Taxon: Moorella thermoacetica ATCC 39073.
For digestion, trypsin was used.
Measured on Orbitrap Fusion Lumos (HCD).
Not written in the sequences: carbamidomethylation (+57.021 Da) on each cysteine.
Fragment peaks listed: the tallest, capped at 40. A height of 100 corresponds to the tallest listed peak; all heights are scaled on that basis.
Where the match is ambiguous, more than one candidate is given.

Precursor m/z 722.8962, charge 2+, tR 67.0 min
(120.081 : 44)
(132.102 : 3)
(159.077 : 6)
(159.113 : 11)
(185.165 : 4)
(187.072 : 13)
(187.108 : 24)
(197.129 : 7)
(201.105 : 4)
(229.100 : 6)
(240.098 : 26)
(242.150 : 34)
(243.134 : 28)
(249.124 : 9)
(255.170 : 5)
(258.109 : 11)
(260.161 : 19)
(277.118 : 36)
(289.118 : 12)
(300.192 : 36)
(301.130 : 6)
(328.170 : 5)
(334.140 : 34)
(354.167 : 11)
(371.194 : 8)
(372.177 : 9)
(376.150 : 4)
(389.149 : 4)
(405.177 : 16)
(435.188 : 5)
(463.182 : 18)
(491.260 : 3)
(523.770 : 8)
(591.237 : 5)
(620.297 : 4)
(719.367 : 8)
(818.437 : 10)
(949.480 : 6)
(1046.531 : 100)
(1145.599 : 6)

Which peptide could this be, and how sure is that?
{"SVLVPMVVEQTSR": "very high"}

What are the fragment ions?
a(2) (159.113) | b(2) (187.108) | b(3) (300.192) | int. VPM (328.170) | y(4) (491.260) | y(9)²⁺ (523.770) | y(5) (620.297) | y(6) (719.367) | y(7) (818.437) | y(8) (949.480) | y(9) (1046.531) | y(10) (1145.599)

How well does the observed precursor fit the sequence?
Since the calculated m/z is 722.8951, the error works out to +1.6 ppm.

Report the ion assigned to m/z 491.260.
m/z 491.260 is y(4): the last 4 residues (QTSR), charge 1+.

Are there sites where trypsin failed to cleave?
None.

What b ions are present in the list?
b2 and b3.